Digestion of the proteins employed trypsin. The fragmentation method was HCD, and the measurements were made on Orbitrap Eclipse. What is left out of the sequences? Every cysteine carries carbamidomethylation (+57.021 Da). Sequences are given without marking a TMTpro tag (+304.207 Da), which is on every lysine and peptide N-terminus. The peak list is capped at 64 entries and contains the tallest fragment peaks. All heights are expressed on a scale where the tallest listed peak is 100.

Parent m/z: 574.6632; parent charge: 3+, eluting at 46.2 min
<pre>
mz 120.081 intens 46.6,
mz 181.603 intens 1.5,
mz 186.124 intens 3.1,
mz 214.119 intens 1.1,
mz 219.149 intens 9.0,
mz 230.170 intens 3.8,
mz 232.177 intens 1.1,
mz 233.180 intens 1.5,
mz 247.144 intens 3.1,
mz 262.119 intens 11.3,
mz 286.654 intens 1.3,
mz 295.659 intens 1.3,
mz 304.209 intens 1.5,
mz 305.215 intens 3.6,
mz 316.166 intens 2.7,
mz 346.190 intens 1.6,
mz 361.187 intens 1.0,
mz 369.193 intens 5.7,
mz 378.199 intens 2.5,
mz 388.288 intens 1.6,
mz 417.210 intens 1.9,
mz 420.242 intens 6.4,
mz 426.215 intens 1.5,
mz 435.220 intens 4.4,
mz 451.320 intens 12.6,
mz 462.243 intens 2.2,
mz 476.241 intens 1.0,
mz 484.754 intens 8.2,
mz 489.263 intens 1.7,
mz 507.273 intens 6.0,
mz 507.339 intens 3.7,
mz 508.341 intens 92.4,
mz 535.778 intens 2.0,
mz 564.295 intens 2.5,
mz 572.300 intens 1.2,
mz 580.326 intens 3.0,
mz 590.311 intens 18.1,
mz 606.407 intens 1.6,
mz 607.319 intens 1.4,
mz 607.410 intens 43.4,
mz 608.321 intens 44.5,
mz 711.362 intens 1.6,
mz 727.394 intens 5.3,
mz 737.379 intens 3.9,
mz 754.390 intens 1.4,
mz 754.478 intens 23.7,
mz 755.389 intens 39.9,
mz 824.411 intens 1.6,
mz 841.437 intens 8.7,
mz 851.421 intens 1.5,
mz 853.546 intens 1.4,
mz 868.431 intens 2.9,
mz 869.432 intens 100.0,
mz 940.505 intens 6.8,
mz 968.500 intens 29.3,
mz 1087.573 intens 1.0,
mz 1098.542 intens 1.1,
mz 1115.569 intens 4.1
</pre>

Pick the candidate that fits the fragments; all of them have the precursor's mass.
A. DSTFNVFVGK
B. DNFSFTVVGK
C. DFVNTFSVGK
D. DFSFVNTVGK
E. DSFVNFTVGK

Which one? A, DSTFNVFVGK. Series b and y, matched ions: 13 for A, 6 for B, 6 for C, 6 for D and 7 for E.

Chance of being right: 99%
Peak labels:
451.320,y1+
508.341,y2+
607.410,y3+
304.209,y3++
754.478,y4+
853.546,y5+
420.242,b1+
507.273,b2+
608.321,b3+
755.389,b4+
869.432,b5+
968.500,b6+
1115.569,b7+
489.263,b2-H2O+
590.311,b3-H2O+
737.379,b4-H2O+
851.421,b5-H2O+
1098.542,b7-NH3+
580.326,a3+
727.394,a4+
841.437,a5+
940.505,a6+
1087.573,a7+
186.124,int. NV-CO
214.119,int. NV
219.149,int. VF-CO
247.144,int. VF
262.119,int. FN
361.187,int. FNV
120.081,Imm-F
305.215,whole tag